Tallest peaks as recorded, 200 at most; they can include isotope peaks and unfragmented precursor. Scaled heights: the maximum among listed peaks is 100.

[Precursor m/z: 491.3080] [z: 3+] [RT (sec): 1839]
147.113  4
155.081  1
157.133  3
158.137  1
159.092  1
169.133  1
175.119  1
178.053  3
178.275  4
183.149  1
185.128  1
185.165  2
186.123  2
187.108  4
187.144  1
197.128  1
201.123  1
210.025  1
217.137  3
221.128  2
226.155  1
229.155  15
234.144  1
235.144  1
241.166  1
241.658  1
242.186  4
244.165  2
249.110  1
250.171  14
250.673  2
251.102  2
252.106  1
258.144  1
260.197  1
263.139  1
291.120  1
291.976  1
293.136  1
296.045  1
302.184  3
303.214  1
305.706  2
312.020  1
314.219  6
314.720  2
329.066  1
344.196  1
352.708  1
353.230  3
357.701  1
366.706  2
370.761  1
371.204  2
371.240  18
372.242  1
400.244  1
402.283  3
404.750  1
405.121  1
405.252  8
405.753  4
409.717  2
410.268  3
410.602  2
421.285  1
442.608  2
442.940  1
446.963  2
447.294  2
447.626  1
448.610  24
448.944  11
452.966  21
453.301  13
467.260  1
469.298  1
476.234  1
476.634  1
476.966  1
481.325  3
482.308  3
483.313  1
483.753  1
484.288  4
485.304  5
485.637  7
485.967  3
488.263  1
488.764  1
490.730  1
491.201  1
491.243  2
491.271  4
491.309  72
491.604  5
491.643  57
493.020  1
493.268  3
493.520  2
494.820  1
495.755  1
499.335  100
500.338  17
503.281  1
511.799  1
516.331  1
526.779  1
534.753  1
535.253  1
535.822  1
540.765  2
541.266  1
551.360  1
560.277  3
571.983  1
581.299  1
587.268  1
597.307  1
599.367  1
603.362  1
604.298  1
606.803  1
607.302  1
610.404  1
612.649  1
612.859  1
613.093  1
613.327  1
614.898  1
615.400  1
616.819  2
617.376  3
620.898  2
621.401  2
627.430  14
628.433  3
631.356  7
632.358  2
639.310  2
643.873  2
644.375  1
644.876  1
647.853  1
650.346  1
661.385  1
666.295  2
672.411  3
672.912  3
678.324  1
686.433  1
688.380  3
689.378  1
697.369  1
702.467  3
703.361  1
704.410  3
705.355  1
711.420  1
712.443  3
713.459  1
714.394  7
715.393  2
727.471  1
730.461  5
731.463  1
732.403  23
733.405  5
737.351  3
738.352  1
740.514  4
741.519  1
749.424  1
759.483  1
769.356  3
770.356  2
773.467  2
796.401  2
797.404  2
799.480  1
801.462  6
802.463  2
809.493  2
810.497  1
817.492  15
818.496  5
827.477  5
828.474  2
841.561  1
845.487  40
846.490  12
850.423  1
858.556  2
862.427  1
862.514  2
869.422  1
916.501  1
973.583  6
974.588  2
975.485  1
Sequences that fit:
1) DVRIFTLKPVRK - 99%
Mods: none; Chemical formula: C68H118N20O16; Monoisotopic mass: 1470.9035 Da; Mass error: -0.9 ppm; Intensity explained: 66%; Protein's organism: Homo sapiens; Observed mass: 1470.902 Da; Order taken from the database: V2-R3
Ions assigned:
147.113 y_1
169.133 internal PV-CO
187.108 a_2
197.128 internal PV
226.155 internal KP
241.658 y_4-NH3++
242.186 internal LK
250.171 y_4++
250.673 y_4++ iso1
303.214 y_2
305.706 y_5-NH3++
314.219 y_5++
314.720 y_5++ iso1
353.230 internal PVR
357.701 b_6-H2O++
366.706 b_6++
370.761 y_6++
371.204 b_3
402.283 y_3
421.285 y_7++
452.966 y_11+++
453.301 y_11+++ iso1
467.260 b_4-NH3
481.325 y_4-H2O
482.308 y_4-NH3
483.313 y_4-NH3 iso1
484.288 b_4
485.304 parent-H2O+++
485.637 parent-NH3+++
485.967 parent-NH3+++ iso1
491.309 parent+++
491.643 parent+++ iso1
494.820 y_8++
499.335 y_4
500.338 y_4 iso1
516.331 internal VRIF
535.822 b_9++
551.360 y_9++
603.362 a_5
610.404 y_5-NH3
620.898 y_10-NH3++
621.401 y_10-NH3++ iso1
627.430 y_5
628.433 y_5 iso1
631.356 b_5
632.358 b_5 iso1
704.410 a_6
714.394 b_6-H2O
715.393 b_6-H2O iso1
732.403 b_6
733.405 b_6 iso1
740.514 y_6
741.519 y_6 iso1
817.492 a_7
818.496 a_7 iso1
827.477 b_7-H2O
828.474 b_7-H2O iso1
841.561 y_7
845.487 b_7
846.490 b_7 iso1
973.583 b_8
974.588 b_8 iso1

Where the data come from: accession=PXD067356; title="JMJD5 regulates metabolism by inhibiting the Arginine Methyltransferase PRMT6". Species listed for the study: Homo sapiens and Mus musculus. The sample: genotype: JMJD5 catalytically dead mutant. Digestion was done with trypsin. Mass spectrometer: Orbitrap Fusion Lumos. Fragmentation method: HCD.